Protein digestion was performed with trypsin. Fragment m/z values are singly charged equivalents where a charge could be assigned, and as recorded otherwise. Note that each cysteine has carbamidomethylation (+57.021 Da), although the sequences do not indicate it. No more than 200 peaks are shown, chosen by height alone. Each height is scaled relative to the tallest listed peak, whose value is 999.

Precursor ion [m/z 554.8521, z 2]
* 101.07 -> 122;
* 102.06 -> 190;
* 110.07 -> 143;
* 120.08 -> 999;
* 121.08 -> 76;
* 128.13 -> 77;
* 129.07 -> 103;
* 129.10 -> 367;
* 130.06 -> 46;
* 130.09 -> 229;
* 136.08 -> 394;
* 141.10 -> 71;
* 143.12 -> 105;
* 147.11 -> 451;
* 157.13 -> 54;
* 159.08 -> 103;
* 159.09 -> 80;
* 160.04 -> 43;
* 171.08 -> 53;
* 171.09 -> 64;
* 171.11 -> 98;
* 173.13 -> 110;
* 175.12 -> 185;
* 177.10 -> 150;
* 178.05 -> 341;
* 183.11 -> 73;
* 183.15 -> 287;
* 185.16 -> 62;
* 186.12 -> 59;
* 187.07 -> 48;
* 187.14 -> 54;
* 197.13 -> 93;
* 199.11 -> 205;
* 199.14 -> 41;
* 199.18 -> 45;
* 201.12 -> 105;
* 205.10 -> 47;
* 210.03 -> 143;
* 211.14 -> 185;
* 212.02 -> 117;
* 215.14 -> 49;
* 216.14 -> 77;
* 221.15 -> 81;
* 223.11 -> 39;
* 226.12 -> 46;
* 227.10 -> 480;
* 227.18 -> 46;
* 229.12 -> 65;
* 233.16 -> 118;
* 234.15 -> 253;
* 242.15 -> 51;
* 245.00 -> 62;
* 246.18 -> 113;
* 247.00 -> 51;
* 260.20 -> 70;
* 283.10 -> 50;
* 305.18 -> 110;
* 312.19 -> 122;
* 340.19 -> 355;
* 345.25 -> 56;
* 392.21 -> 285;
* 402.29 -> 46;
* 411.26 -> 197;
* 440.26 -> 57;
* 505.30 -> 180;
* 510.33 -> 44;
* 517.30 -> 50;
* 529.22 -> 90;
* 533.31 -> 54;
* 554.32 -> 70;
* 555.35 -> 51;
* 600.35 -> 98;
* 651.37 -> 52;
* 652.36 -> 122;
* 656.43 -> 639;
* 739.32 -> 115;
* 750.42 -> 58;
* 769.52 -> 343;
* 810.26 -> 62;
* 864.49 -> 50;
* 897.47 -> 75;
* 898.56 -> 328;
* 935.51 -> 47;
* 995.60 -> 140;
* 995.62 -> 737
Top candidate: LPELPTLVVK
Probability correct: 0.99
Other candidates: nothing close
Formula: C53H93N11O14
Mass error: -0.6 ppm
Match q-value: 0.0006
Stretches of unproven order: P5-T6
Identified fragments: 102.06: Imm-E | 129.10: y1-H2O | 130.09: y1-NH3 | 147.11: y1 | 183.15: a2 | 211.14: b2 | 246.18: y2 | 312.19: a3 | 340.19: b3 | 345.25: y3 | 411.26: PTLV internal | 510.33: PTLVV internal | 651.37: b6 | 656.43: y6 | 769.52: y7 | 898.56: y8 | 995.62: y9